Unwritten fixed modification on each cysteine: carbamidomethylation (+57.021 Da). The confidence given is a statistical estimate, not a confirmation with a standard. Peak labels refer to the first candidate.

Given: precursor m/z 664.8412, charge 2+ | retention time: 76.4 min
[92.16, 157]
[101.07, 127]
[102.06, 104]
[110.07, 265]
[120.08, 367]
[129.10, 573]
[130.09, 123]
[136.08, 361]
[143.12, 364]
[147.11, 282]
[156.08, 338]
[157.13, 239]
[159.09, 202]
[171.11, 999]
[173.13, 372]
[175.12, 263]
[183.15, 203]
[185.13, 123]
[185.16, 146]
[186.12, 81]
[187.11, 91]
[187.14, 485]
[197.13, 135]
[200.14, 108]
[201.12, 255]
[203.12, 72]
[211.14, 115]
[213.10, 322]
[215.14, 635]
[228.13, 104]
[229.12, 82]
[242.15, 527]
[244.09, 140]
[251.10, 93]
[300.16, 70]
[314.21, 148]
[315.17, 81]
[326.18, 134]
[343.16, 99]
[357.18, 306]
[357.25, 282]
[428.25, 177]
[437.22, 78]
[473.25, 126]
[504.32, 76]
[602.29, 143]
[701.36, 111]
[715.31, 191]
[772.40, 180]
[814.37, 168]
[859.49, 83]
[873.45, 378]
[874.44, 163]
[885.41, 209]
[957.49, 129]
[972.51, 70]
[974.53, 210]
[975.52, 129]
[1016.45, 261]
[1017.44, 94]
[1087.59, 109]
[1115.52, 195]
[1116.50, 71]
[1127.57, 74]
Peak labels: 102.06: imm E, 110.07: imm H, 120.08: imm F, 143.12: a2, 156.08: y1, 171.11: b2, 213.10: y2, 242.15: b3, 244.09: GAD internal, 326.18: y3, 343.16: GADV internal, 357.18: b4, 473.25: y4, 602.29: y5, 701.36: y6, 772.40: y7, 873.45: y8, 972.51: y9
Potential peptides:
#1 LGADVTAVEFLGH: 99%
Modified residues: none
Theoretical neutral mass: 1327.6772 Da
Bond coverage: 11 of 12
Protein: Dihydrolipoyl dehydrogenase, mitochondrial (Dld, O08749)
Position in protein: 235-247
Precursor neutral mass: 1327.668 Da
Cleavage: one end was not made by the enzyme
Stretches of unproven order: L1-G2

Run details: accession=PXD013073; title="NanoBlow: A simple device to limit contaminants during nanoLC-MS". Origin (species): Mus musculus. The study tests a simple gas-curtain device (NanoBlow) that keeps contaminant ions out of the mass spectrometer inlet during nanoLC-MS. A mouse brain tryptic digest was injected repeatedly at two peptide loads to follow contaminant build-up and peptide identifications over many injections. Sample conditions: material: brain tryptic digest; dose: 100 ng peptide injected. Proteins were cut into peptides with trypsin. How were the spectra acquired? On Q Exactive, using HCD.